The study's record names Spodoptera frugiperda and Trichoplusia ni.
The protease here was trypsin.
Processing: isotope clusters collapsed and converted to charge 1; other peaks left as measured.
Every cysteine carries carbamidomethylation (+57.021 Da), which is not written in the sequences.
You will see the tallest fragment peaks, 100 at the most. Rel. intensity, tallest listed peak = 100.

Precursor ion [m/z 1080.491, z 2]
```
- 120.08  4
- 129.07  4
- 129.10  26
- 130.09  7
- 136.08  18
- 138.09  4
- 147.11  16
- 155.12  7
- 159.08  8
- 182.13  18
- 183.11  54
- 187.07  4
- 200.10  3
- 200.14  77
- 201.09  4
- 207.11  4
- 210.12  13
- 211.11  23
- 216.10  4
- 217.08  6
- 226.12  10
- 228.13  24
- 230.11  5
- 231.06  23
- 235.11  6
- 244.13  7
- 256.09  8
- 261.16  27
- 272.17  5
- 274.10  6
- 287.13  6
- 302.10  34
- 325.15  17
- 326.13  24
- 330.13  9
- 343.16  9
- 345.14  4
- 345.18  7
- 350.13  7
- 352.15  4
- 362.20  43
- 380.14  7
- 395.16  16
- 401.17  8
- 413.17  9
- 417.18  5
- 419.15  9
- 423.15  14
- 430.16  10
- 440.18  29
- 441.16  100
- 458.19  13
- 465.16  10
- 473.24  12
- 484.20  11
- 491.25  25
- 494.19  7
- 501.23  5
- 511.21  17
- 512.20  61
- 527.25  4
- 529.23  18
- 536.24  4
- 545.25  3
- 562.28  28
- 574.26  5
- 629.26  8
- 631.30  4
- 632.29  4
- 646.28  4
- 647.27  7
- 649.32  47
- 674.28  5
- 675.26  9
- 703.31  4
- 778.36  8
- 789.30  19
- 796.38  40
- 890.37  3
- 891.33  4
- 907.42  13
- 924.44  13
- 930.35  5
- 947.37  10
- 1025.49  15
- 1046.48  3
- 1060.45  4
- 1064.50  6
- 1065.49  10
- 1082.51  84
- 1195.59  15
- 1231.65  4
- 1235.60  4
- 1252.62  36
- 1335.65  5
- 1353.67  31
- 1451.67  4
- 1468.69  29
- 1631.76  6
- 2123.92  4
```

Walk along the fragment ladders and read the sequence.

Neutral mass 2158.967 Da (precursor m/z 1080.491, 2+).

Stepping through the y ions from the C-terminus, beginning from water plus a proton (19.018):
y1 147.11: +128.09 = K
y2 261.16: +114.05 = N
y3 362.20: +101.04 = T
y4 491.25: +129.05 = E
y5 562.28: +71.03 = A
y6 649.32: +87.04 = S
y7 796.38: +147.06 = F
y8 924.44: +128.06 = Q
y9 1025.49: +101.05 = T
y10 1082.51: +57.02 = G
y11 1195.59: +113.08 = L/I
y12 1252.62: +57.03 = G
y13 1353.67: +101.05 = T
y14 1468.69: +115.02 = D
y15 1631.76: +163.07 = Y
Subtract the last y ion from the whole peptide (MH+): 528.21 = unidentified residues

Here is the b series, read from the N-terminus and starting from a proton (1.007):
b2 228.13: +227.12 = a gap (could be A + R, or L/I + N, or Q + V, in either order)
b3 343.16: +115.03 = D
b4 458.19: +115.03 = D
b5 529.23: +71.04 = A

So far the sequence reads <gap 227.12>DDAYDTGLGTQFSAETNK, with masses in place of the unread parts. L = Leu or Ile.

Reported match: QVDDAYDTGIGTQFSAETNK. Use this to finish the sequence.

227.12 Da is QV, whose residues add up to 227.127.
Whole peptide: calculated 2158.965 Da, measured 2158.967.

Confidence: 99%
Peak annotations:
F immonium 120.08
y1-H2O 129.10
y1-NH3 130.09
Y immonium 136.08
y1 147.11
int. TG 159.08
int. DA 187.07
a2 200.14
int. AE 201.09
int. AY-CO 207.11
b2-H2O 210.12
b2-NH3 211.11
int. TN 216.10
int. DT 217.08
b2 228.13
int. TQ 230.11
int. DD 231.06
int. AY 235.11
y2-NH3 244.13
int. DTG-H2O 256.09
y2 261.16
int. DTG 274.10
int. GTQ 287.13
int. DDA 302.10
b3-H2O 325.15
b3-NH3 326.13
int. VDD 330.13
b3 343.16
int. ETN 345.14
y3-NH3 345.18
int. DAY 350.13
y3 362.20
int. YDT 380.14
int. VDDA 401.17
b4-H2O 440.18
b4-NH3 441.16
b4 458.19
int. DDAY 465.16
y4-H2O 473.24
y4 491.25
a5 501.23
b5-H2O 511.21
b5-NH3 512.20
b5 529.23
y5 562.28
y6-H2O 631.30
y6-NH3 632.29
y6 649.32
b6-H2O 674.28
b6-NH3 675.26
b7-H2O 789.30
y7 796.38
b8-NH3 891.33
y8-NH3 907.42
y8 924.44
b9-H2O 947.37
y9 1025.49
b10-H2O 1060.45
y10-H2O 1064.50
y10-NH3 1065.49
y10 1082.51
y11 1195.59
y12-NH3 1235.60
y12 1252.62
y13-H2O 1335.65
y13 1353.67
y14-NH3 1451.67
y14 1468.69
y15 1631.76